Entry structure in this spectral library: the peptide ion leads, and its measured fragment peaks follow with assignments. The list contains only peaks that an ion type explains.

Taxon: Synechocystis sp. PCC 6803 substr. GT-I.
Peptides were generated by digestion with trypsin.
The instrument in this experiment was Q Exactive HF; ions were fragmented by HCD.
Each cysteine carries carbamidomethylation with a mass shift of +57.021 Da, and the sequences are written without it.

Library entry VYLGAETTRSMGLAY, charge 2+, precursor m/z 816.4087
  136.076=70 (imm Y)
  143.118=4 (int. LG-CO)
  157.134=3 (int. LA-CO)
  171.113=13 (int. LG)
  182.081=31 (y1)
  185.129=5 (int. LA)
  235.144=97 (a2)
  242.150=17 (int. LGA)
  249.160=10 (int. YL-CO)
  253.118=37 (y2)
  263.139=100 (b2)
  277.155=6 (int. YL)
  334.175=8 (int. YLG)
  376.223=7 (b3)
  405.214=8 (y4-H2O)
  433.245=5 (b4)
  504.283=3 (b5)
  633.812=4 (b12^2)
  797.397=4 (y7)
  898.445=11 (y8)
  991.521=8 (b9)
  999.494=26 (y9)
  1078.556=5 (b10)
  1110.527=3 (y10-H2O)
  1128.536=37 (y10)
  1181.601=11 (a11)
  1199.573=19 (y11)
  1209.594=13 (b11)
  1238.585=5 (y12-H2O)
  1256.595=93 (y12)
  1266.616=18 (b12)
  1351.702=10 (a13)
  1369.680=58 (y13)
  1379.701=13 (b13)
  1450.748=4 (b14)
Posterior probability: 99%

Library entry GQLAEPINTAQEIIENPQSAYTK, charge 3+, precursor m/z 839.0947
  186.087=79 (b2)
  248.160=15 (y2)
  299.171=47 (b3)
  325.187=22 (int. PIN)
  370.208=14 (b4)
  397.706=16 (y7^2)
  411.224=24 (y3)
  426.233=14 (int. PINT)
  454.227=10 (int. EPIN)
  471.256=11 (a5)
  482.258=11 (y4)
  497.271=11 (int. PINTA)
  499.252=38 (b5)
  569.291=21 (y5)
  625.330=15 (int. PINTAQ)
  709.389=12 (b7)
  794.405=100 (y7)
  908.447=62 (y8)
  995.521=12 (b10)
  1037.490=68 (y9)
  1150.574=71 (y10)
  1252.617=29 (b12)
  1263.658=22 (y11)
  1392.702=16 (y12)
  1520.761=13 (y13)
Posterior probability: 99%

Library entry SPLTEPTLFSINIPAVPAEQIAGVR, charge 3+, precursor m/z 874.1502
  200.140=3 (int. IN-CO)
  201.123=4 (int. SI)
  228.134=6 (int. IN)
  268.166=15 (int. PAV)
  298.176=2 (b3)
  315.166=6 (int. SIN)
  331.209=2 (y3)
  402.247=2 (y4)
  426.197=2 (int. PAEQ)
  462.234=3 (int. FSIN)
  470.764=14 (y9^2)
  510.256=5 (b5-H2O)
  520.300=3 (y10^2)
  528.271=13 (b5)
  604.343=8 (y12^2)
  643.390=5 (y6)
  726.369=3 (b7)
  772.430=4 (y7)
  821.442=4 (b8-H2O)
  839.450=10 (b8)
  843.469=5 (y8)
  940.521=96 (y9)
  968.509=4 (b9-H2O)
  986.520=11 (b9)
  1039.591=6 (y10)
  1055.542=15 (b10-H2O)
  1073.551=8 (b10)
  1110.627=6 (y11)
  1168.625=4 (b11-H2O)
  1186.635=4 (b11)
  1207.680=100 (y12)
  1282.668=3 (b12-H2O)
  1300.680=14 (b12)
  1320.764=2 (y13)
  1395.750=2 (b13-H2O)
  1396.748=2 (b13-NH3)
  1413.763=8 (b13)
  1434.810=2 (y14)
Posterior probability: 95%